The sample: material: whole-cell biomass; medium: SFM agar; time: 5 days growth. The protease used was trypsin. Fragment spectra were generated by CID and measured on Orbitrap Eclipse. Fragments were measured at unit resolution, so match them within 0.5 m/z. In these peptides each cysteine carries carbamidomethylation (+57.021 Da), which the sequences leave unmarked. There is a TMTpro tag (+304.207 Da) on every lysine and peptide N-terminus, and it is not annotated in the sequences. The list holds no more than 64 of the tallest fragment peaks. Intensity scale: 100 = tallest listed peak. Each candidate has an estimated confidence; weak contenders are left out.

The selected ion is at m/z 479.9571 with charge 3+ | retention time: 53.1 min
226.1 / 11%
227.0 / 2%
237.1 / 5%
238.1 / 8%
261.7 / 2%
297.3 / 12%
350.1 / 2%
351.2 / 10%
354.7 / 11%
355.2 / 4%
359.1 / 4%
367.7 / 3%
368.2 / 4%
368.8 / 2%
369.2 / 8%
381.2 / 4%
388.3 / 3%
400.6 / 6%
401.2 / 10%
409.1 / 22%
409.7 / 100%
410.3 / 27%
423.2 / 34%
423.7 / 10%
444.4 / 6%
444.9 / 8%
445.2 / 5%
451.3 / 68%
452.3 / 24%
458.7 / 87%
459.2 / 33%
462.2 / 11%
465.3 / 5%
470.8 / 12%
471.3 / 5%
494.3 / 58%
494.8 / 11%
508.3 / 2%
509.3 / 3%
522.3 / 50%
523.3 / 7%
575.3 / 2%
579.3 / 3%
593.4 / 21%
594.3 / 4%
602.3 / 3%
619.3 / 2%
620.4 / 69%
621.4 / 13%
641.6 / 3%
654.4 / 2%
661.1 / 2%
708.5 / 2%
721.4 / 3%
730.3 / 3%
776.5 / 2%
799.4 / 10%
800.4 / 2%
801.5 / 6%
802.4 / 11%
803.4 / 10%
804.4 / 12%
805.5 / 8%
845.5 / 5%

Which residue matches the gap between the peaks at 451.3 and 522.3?
Here the gap is 71.0, a match for alanine (A) with its residue mass of 71.0.

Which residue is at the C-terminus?
Lysine, symbol K.

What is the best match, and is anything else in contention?
DSLPQAAK
Posterior probability: 99%

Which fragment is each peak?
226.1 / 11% y_1^2
227.0 / 2% unassigned
237.1 / 5% unassigned
238.1 / 8% unassigned
261.7 / 2% unassigned
297.3 / 12% y_3^2
350.1 / 2% unassigned
351.2 / 10% unassigned
354.7 / 11% unassigned
355.2 / 4% unassigned
359.1 / 4% unassigned
367.7 / 3% unassigned
368.2 / 4% unassigned
368.8 / 2% unassigned
369.2 / 8% unassigned
381.2 / 4% unassigned
388.3 / 3% unassigned
400.6 / 6% unassigned
401.2 / 10% unassigned
409.1 / 22% unassigned
409.7 / 100% y_5^2
410.3 / 27% unassigned
423.2 / 34% b_5^2
423.7 / 10% unassigned
444.4 / 6% unassigned
444.9 / 8% unassigned
445.2 / 5% unassigned
451.3 / 68% y_1
452.3 / 24% y_1 M+1
458.7 / 87% b_6^2
459.2 / 33% unassigned
462.2 / 11% unassigned
465.3 / 5% unassigned
470.8 / 12% unassigned
471.3 / 5% unassigned
494.3 / 58% b_7^2
494.8 / 11% unassigned
508.3 / 2% unassigned
509.3 / 3% unassigned
522.3 / 50% y_2
523.3 / 7% y_2 M+1
575.3 / 2% unassigned
579.3 / 3% unassigned
593.4 / 21% y_3
594.3 / 4% y_3 M+1
602.3 / 3% b_3-H2O
619.3 / 2% unassigned
620.4 / 69% b_3
621.4 / 13% b_3 M+1
641.6 / 3% unassigned
654.4 / 2% unassigned
661.1 / 2% unassigned
708.5 / 2% unassigned
721.4 / 3% y_4
730.3 / 3% unassigned
776.5 / 2% unassigned
799.4 / 10% unassigned
800.4 / 2% unassigned
801.5 / 6% unassigned
802.4 / 11% unassigned
803.4 / 10% unassigned
804.4 / 12% unassigned
805.5 / 8% unassigned
845.5 / 5% b_5

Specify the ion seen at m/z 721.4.
The ion observed at m/z 721.4 is y_4. It represents the last 4 residues (QAAK), charge 1+.

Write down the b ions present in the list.
b3, b5, b6 and b7.

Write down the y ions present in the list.
y1, y2, y3, y4 and y5.

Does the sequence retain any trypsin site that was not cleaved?
No, none.